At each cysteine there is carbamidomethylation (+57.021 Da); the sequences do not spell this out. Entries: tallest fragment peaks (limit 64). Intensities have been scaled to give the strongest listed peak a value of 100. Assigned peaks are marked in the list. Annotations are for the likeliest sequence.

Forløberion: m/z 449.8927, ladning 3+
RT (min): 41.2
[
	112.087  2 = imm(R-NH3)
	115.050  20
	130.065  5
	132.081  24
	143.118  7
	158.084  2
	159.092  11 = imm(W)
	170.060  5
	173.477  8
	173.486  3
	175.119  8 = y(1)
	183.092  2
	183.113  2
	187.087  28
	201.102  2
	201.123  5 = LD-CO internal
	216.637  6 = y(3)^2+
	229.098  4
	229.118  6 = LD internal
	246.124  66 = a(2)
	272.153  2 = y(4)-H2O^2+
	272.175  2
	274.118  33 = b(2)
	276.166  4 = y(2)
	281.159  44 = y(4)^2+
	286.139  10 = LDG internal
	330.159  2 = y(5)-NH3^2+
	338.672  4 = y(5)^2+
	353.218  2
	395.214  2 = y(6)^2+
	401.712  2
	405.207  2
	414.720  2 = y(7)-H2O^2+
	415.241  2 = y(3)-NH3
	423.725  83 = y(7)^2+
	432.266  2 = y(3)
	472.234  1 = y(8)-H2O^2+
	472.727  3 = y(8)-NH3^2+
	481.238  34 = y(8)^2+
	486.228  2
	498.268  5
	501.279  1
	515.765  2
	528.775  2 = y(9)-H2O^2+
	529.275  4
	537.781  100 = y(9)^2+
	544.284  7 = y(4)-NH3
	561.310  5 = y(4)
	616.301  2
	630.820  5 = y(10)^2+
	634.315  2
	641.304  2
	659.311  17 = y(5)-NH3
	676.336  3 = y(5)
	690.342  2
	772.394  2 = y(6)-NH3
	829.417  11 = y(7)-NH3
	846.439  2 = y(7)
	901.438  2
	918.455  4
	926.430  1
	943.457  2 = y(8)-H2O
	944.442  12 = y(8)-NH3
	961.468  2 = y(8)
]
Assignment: SWLDGLDERTR, very high
Mods: none | Formula: C57H90N18O20 | Calculated mass: 1346.6579 Da | Precursor error: -1.2 ppm | Intensity explained: 77% | From protein: DUF86 domain-containing protein (K1I37_08280, T0C6V5) | Position in protein: 13-23 | Organism: Alicyclobacillus acidoterrestris | Stretches of unproven order: none

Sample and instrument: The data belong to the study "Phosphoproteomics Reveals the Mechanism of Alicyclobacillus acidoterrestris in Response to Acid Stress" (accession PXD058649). Origin (species): Alicyclobacillus acidoterrestris. The digesting enzyme was trypsin. The peptide ions were fragmented by HCD; the mass spectrometer was Q Exactive HF.